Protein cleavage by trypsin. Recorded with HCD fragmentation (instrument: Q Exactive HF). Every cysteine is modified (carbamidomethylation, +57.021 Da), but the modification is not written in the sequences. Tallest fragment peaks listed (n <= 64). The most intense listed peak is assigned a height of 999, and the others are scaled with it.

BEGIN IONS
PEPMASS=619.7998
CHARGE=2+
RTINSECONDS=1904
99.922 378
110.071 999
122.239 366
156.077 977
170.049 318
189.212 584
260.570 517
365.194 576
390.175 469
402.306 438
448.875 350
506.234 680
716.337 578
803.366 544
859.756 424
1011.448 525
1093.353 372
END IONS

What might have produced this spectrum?
#1 VQHASPAGTYAH (confidence 0.99)

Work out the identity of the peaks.
110.071 imm. H; 156.077 y(1); 365.194 b(3); 390.175 y(3); 506.234 y(10)++; 716.337 y(7); 803.366 y(8); 1011.448 y(10)

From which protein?
Alkaline phosphatase, germ cell type (Alpg, P24823, Mus musculus), residues 169 to 180 (not unique: other genes encoding it, 2).

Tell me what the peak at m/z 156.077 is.
What appears at m/z 156.077 is y(1), namely the last residue (H), charge 1+.

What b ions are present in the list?
b3.

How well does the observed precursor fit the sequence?
The computed m/z is 619.7993; the error is therefore +0.9 ppm.